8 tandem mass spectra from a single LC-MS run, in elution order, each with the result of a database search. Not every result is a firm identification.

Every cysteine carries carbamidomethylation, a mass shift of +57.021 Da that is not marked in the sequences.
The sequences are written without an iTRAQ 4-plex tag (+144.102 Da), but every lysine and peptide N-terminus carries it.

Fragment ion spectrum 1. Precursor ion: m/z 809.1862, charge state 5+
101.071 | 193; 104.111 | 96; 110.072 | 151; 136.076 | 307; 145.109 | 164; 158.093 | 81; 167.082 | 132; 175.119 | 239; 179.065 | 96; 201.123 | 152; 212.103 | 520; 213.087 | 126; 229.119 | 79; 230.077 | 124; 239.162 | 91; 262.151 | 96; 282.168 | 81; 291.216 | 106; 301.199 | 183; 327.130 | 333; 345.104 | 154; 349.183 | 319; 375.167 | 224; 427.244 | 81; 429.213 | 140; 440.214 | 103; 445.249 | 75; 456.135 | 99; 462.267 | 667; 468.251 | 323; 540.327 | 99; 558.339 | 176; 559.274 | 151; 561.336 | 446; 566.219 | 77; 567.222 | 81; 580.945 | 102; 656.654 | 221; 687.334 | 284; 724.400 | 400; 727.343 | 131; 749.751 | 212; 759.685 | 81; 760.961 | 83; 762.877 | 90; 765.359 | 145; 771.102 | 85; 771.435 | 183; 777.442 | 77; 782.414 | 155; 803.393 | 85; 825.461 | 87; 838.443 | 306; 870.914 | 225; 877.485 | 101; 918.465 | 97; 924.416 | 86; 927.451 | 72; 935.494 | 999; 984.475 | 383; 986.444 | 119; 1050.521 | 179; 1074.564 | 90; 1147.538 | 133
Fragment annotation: y1+ +R (175.119), y2+ +S (262.151), y3+ +S (349.183), y4+ +L (462.267), y5+ +V (561.336), y6+ +Y (724.400), y7+ +N (838.443), y8+ +P (935.494), y8++ (468.251), y9+ +D (1050.521), b1+ +H (282.168), b4+ +GGY (559.274), b5+ +Q (687.334), b8+ +PSD (986.444), b11++ +EHK (762.877), b13++ +TD (870.914), b13+++ (580.945), b14++ +L (927.451), b15++ +N (984.475), b15+++ (656.654), b17+++ +PD (727.343), b18++ +N (1147.538), b18+++ (765.359), y1-NH3+ (158.093), y8-NH3+ (918.465), int LS (201.123), int NP (212.103), int PD (213.087), int DL (229.119), int DN (230.077), int NPD (327.130), int GGDD (345.104), int PNY (375.167), int DLNP (440.214), int PSDEH (566.219), immonium Q (101.071), immonium H (110.072), immonium Y (136.076), intact tag (145.109)
Likeliest peptide: HGGYQPSDEHKTDLNPDNLQGGDDLDPNYVLSSR (0.99)
PTMs: only the fixed ones; Chemical formula: C166[13C]6H261N49[15N]2O62; Calculated monoisotopic mass: 4040.8980 Da; Error: -0.8 ppm; Explained intensity: 76%; Organism: Mus musculus

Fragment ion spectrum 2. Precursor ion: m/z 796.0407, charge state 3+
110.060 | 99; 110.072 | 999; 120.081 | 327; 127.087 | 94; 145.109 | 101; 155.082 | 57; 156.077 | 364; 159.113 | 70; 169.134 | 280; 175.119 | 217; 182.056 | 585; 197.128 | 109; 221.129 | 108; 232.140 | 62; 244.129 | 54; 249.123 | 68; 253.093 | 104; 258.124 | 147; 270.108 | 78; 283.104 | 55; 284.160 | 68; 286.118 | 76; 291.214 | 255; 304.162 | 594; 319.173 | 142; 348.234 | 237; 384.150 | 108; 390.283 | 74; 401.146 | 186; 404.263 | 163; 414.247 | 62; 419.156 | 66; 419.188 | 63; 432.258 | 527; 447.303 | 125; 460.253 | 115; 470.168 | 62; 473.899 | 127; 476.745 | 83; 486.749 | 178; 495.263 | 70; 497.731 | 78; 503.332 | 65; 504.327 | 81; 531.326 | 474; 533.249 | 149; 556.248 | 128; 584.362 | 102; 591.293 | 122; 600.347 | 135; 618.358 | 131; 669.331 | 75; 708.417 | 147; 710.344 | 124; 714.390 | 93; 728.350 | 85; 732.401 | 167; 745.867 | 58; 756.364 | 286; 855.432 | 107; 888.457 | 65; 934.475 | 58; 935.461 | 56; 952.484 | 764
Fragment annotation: y1+ +R (175.119), y2+ +E (304.162), y3+ +D (419.188), y4+ +H (556.248), y5+ +L (669.331), y6+ +S (756.364), y7+ +V (855.432), y8+ +P (952.484), y8++ (476.745), b1+ +S (232.140), b2+ +S (319.173), b3+ +I (432.258), b4+ +V (531.326), b5+ +S (618.358), b6+ +N (732.401), y8-H2O+ (934.475), y8-NH3+ (935.461), b3-H2O+ (414.247), b5-H2O+ (600.347), b6-H2O+ (714.390), b8-H3PO4+ (888.457), a3+ (404.263), a4+ (503.332), int VP-CO (169.134), int VP (197.128), int HD (253.093), int SVP (284.160), immonium H (110.072), immonium F (120.081), intact tag (145.109)
Likeliest peptide: SSIVSNSS[Phospho]FDSVPVSLHDER (0.40) or SSIVSNS[Phospho]SFDSVPVSLHDER (0.30) or SSIVSNSSFDS[Phospho]VPVSLHDER (0.30)
Organism: Mus musculus

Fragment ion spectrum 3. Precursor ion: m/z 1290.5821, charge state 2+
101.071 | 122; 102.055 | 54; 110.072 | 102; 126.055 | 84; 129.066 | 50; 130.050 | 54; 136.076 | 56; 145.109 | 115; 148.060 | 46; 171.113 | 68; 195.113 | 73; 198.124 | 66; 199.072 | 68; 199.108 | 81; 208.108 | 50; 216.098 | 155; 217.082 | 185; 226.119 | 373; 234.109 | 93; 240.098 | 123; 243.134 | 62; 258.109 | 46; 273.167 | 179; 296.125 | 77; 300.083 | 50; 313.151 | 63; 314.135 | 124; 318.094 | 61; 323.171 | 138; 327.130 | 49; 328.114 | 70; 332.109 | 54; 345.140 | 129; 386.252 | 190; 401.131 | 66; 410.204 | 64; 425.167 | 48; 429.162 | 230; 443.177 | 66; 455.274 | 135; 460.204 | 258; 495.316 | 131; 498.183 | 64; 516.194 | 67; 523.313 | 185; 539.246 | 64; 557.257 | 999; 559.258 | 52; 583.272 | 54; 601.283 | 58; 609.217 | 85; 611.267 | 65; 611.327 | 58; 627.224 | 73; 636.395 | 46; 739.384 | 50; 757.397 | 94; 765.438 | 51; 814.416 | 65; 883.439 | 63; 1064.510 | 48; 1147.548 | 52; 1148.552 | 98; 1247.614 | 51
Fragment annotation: y2+ +QS (234.109), b1+ +Q (273.167), b2+ +L (386.252), y2-H2O+ (216.098), y2-NH3+ (217.082), y3-H2O+ (345.140), b3-H2O+ (455.274), b6-H2O+ (757.397), b7-H2O+ (814.416), b9-H2O+ (1064.510), immonium Q (101.071), immonium E (102.055), immonium Y (136.076), intact tag (145.109)
Likeliest peptide: QLSSSQGSYTVVQPTDDS[Phospho]LEQS (0.30) or QLSSSQGSYTVVQPT[Phospho]DDSLEQS (0.15) or QLSSSQGSYT[Phospho]VVQPTDDSLEQS (0.05) or QLSSSQGS[Phospho]YTVVQPTDDSLEQS (0.05)

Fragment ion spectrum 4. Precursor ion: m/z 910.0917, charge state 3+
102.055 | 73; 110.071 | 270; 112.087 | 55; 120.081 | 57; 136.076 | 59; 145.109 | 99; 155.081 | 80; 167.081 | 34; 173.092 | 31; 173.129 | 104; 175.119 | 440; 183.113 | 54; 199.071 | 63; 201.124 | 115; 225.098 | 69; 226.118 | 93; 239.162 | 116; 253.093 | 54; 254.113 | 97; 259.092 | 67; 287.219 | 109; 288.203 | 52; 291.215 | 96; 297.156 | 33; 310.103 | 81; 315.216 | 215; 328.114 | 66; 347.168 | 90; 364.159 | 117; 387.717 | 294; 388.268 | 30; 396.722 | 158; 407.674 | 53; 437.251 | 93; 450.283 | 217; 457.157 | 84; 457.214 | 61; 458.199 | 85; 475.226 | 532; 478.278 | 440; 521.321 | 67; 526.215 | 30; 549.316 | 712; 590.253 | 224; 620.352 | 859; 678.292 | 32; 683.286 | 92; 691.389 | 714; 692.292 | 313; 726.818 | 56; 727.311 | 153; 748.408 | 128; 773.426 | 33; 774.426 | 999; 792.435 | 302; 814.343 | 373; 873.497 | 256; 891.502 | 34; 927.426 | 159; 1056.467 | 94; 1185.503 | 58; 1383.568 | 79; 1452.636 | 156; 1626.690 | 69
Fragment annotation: y1+ +R (175.119), y3+ +GD (347.168), y4+ +Q (475.226), y5+ +D (590.253), y6+ +H (727.311), y6++ (364.159), y7+ +S (814.343), y7++ (407.674), y8+ +L (927.426), y9+ +E (1056.467), y10+ +E (1185.503), b2+ +GL (315.216), b3+ +Y (478.278), b4+ +A (549.316), b5+ +A (620.352), b6+ +A (691.389), b7+ +T (792.435), b8+ +V (891.502), y4-H2O+ (457.214), y4-NH3+ (458.199), y12-H3PO4++ (678.292), y13-H3PO4+ (1452.636), y13-H3PO4++ (726.818), y15-H3PO4+ (1626.690), b7-H2O+ (774.426), b8-H2O+ (873.497), a2+ (287.219), a3+ (450.283), a4+ (521.321), int AT-H2O (155.081), int AT (173.092), int TV-CO (173.129), int TV-H2O (183.113), int TV (201.124), int SH (225.098), int HD (253.093), int EE (259.092), immonium E (102.055), immonium H (110.071), immonium R-NH3 (112.087), immonium Y (136.076), intact tag (145.109)
Likeliest peptide: GLYAAATVISSPS[Phospho]TEELSHDQGDR (0.50) or GLYAAATVISSPST[Phospho]EELSHDQGDR (0.45)
Organism: Mus musculus

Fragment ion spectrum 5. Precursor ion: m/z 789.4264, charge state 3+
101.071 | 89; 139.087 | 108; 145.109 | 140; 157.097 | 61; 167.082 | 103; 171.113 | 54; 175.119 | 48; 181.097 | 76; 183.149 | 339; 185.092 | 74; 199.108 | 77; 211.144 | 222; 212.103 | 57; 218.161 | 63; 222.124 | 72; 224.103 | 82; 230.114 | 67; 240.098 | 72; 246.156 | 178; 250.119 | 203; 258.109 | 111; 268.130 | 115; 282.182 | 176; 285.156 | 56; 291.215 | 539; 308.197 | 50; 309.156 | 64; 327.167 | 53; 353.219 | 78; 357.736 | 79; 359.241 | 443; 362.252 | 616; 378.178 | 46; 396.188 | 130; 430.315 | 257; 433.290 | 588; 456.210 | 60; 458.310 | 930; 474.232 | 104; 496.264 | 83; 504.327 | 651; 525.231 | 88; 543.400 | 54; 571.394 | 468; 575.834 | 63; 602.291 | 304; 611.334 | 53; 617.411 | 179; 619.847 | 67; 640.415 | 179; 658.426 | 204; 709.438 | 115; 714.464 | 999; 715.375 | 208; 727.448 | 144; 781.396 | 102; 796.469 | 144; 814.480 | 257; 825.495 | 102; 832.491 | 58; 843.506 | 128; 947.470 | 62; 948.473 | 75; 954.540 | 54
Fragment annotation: y1+ +K (291.215), y2+ +A (362.252), y3+ +A (433.290), y4+ +A (504.327), y5+ +L (617.411), y6+ +P (714.464), y6++ (357.736), y7+ +E (843.506), b1+ +T (246.156), b2+ +L (359.241), b3+ +V (458.310), b4+ +L (571.394), b5+ +S (658.426), b7+ +SS (832.491), y7-H2O+ (825.495), y8-NH3+ (954.540), y11-H3PO4++ (619.847), b5-H2O+ (640.415), b6-H2O+ (727.448), b7-H2O+ (814.480), a1+ (218.161), a3+ (430.315), a4+ (543.400), int SP-CO (157.097), int SP-H2O (167.082), int PT-CO (171.113), int PT-H2O (181.097), int PL-CO (183.149), int SP (185.092), int PT (199.108), int PL (211.144), int TQ-H2O (212.103), int TQ (230.114), int QE-H2O (240.098), int QE (258.109), int PLA (282.182), int PTQ-H2O (309.156), int PTQ (327.167), int PLAA (353.219), int PTQE (456.210), immonium Q (101.071), intact tag (145.109)
Likeliest peptide: TLVLSSSPTS[Phospho]PTQEPLAAAK (0.75) or TLVLSSS[Phospho]PTSPTQEPLAAAK (0.05)

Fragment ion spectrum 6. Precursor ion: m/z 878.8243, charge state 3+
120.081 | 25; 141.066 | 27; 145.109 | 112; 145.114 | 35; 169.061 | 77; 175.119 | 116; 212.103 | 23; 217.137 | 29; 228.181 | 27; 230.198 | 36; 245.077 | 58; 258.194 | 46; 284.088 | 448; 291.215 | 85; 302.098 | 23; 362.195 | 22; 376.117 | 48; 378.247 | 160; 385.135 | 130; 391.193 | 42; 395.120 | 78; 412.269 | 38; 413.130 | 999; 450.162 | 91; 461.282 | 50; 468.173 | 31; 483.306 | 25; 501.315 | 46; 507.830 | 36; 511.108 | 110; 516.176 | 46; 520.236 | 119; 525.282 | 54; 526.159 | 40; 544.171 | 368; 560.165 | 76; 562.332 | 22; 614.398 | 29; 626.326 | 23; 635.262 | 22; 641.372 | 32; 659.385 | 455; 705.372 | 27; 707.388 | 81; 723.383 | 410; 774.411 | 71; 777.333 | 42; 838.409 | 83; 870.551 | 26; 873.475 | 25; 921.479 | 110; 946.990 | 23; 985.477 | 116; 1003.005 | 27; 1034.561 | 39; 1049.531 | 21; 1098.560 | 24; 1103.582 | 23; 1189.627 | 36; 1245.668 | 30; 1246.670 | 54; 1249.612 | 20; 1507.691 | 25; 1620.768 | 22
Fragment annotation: y1+ +R (175.119), y3+ +SE (391.193), y4+ +E (520.236), y5+ +D (635.262), y7+ +AA (777.333), y8+ +K (1049.531), y10+ +AE (1249.612), y12+ +EE (1507.691), y13+ +L (1620.768), y14++ +K (946.990), b1+ +L (258.194), b4+ +ATA (501.315), b5+ +L (614.398), b7++ +QK (507.830), b3-H2O+ (412.269), b4-H2O+ (483.306), a1+ (230.198), intact tag (145.109)
Likeliest peptide: LATALQKLEEAEKAADESER (0.90)
PTMs: only the fixed ones; Chemical formula: C104[13C]9H192N29[15N]3O39; Calculated monoisotopic mass: 2633.4237 Da; Error: +10.4 ppm; Explained intensity: 14%

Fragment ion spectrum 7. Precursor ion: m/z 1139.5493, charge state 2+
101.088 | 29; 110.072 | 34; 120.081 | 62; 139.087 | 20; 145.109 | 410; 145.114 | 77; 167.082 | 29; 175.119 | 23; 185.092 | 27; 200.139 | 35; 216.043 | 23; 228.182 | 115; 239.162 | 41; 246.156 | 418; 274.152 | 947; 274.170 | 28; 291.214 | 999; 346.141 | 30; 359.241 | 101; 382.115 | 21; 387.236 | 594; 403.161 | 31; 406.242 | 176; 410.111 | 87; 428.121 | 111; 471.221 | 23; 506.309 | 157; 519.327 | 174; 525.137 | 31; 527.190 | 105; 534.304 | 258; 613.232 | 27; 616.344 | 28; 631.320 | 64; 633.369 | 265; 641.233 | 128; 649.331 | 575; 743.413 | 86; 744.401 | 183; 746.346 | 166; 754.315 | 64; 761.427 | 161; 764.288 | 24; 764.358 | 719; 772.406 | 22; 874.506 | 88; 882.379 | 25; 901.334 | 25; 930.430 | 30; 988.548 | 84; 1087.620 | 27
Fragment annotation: y1+ +K (291.214), y2+ +D (406.242), y3+ +L (519.327), y4+ +N (633.369), y5+ +Q (761.427), y6+ +I (874.506), y7+ +N (988.548), y8+ +V (1087.620), b1+ +E (274.152), b2+ +L (387.236), b3+ +F (534.304), b4+ +D (649.331), b5+ +D (764.358), y4-NH3+ (616.344), y5-H2O+ (743.413), y5-NH3+ (744.401), b4-H2O+ (631.320), b5-H2O+ (746.346), b7-H3PO4+ (930.430), a1+ (246.156), a2+ (359.241), a3+ (506.309), int PS[Phospho]Y-H2O (410.111), int PS[Phospho]Y (428.121), int QNLD (471.221), int PS[Phospho]YV (527.190), int PS[Phospho]YVN (641.233), int PS[Phospho]YVNI (754.315), immonium F (120.081), intact tag (145.109)
Likeliest peptide: ELFDDPS[Phospho]YVNIQNLDK (0.90) or ELFDDPSY[Phospho]VNIQNLDK (0.10)
PTMs: phosphorylation on S7; Chemical formula: C93[13C]6H153N22[15N]2O35P; Calculated monoisotopic mass: 2277.0810 Da; Error: +1.3 ppm; Explained intensity: 91%; Organism: Mus musculus

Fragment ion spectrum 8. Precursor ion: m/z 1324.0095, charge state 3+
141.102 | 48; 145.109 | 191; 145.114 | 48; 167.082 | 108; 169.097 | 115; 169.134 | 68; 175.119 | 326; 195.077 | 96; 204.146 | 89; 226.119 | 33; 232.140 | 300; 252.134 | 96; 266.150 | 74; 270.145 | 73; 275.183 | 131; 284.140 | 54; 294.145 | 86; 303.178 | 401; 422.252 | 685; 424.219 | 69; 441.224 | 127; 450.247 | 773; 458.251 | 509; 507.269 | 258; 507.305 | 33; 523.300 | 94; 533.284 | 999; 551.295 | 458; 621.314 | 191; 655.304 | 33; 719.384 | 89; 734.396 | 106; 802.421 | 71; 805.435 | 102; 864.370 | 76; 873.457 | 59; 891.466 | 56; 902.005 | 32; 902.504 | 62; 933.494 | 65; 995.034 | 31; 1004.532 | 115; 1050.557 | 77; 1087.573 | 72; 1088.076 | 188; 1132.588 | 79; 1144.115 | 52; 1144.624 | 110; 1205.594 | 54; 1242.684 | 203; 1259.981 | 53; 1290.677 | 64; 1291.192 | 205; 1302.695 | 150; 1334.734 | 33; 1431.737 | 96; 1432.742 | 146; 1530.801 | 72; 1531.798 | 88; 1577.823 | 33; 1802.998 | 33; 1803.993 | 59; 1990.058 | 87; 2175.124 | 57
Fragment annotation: y1+ +R (175.119), y3+ +PW (458.251), y4+ +Y (621.314), y5+ +L (734.396), y6+ +A (805.435), y7+ +Q (933.494), y8+ +A (1004.532), y9+ +Q (1132.588), y11+ +GL (1302.695), y12+ +E (1431.737), y13+ +V (1530.801), y14+ +K (1802.998), y14++ (902.005), y16++ +GE (995.034), y18++ +GQ (1087.573), y19++ +L (1144.115), b1+ +S (232.140), b2+ +A (303.178), b3+ +F (450.247), b4+ +T (551.295), b6+ +PA (719.384), b8+ +TA (891.466), y3-NH3+ (441.224), y17-NH3++ (1050.557), b4-H2O+ (533.284), b7-H2O+ (802.421), b8-H2O+ (873.457), b12-H3PO4+ (1205.594), a1+ (204.146), a2+ (275.183), a3+ (422.252), a4+ (523.300), int PA-CO (141.102), int PA (169.097), int TPA-H2O (252.134), int TPA (270.145), int PW (284.140), intact tag (145.109), y14++ 13C (902.504), y19++ 13C (1144.624), y12+ 13C (1432.742), y13+ 13C (1531.798), y14+ 13C (1803.993)
Likeliest peptide: SAFTPATATGSS[Phospho]PSPVLGQGEKVEGLQAQALYPWR (0.40) or SAFTPATAT[Phospho]GSSPSPVLGQGEKVEGLQAQALYPWR (0.20) or SAFTPATATGS[Phospho]SPSPVLGQGEKVEGLQAQALYPWR (0.15) or SAFTPATATGSSPS[Phospho]PVLGQGEKVEGLQAQALYPWR (0.15)
Organism: Mus musculus

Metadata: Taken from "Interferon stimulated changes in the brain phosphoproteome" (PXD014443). Organism(s): Mus musculus. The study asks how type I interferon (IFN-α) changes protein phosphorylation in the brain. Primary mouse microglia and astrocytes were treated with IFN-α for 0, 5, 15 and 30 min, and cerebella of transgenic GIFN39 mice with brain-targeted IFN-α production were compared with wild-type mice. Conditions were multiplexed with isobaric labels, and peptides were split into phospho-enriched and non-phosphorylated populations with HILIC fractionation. Cleaved with trypsin. The instrument was Q Exactive.